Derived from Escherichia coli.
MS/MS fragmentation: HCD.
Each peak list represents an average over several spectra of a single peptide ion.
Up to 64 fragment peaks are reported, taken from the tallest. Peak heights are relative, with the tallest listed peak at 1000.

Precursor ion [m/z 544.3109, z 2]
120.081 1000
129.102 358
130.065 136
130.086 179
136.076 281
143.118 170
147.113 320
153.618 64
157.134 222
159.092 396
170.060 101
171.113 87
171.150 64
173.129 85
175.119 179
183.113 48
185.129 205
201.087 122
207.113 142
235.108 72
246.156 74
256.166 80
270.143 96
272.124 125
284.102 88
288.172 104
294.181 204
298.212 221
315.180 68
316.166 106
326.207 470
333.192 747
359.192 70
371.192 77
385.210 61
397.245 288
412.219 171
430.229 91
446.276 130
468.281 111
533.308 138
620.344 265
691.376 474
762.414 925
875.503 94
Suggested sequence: (fo)-LAIAASSLWK (confidence 0.99)
PTMs: formylation on the N-terminus; Chemical formula: C51H82N12O14; Calculated monoisotopic mass: 1086.6073 Da; Backbone bonds with an ion: 8 of 9; Source protein: Periplasmic oligopeptide-binding protein OppA (oppA, P23843); Organism: Escherichia coli
Annotation:
120.081 1000 "n/a"
129.102 358 "y1-H2O+"
130.065 136 "n/a"
130.086 179 "y1-NH3+"
136.076 281 "n/a"
143.118 170 "n/a"
147.113 320 "y1+"
153.618 64 "n/a"
157.134 222 "n/a"
159.092 396 "immonium W"
170.060 101 "n/a"
171.113 87 "n/a"
171.150 64 "n/a"
173.129 85 "n/a"
175.119 179 "n/a"
183.113 48 "n/a"
185.129 205 "a2+"
201.087 122 "n/a"
207.113 142 "n/a"
235.108 72 "n/a"
246.156 74 "n/a"
256.166 80 "int. AIA"
270.143 96 "n/a"
272.124 125 "n/a"
284.102 88 "n/a"
288.172 104 "n/a"
294.181 204 "n/a"
298.212 221 "a3+"
315.180 68 "y2-H2O+"
316.166 106 "y2-NH3+"
326.207 470 "b3+"
333.192 747 "y2+"
359.192 70 "int. ASSL"
371.192 77 "n/a"
385.210 61 "n/a"
397.245 288 "b4+"
412.219 171 "n/a"
430.229 91 "n/a"
446.276 130 "y3+"
468.281 111 "b5+"
533.308 138 "y4+"
620.344 265 "y5+"
691.376 474 "y6+"
762.414 925 "y7+"
875.503 94 "y8+"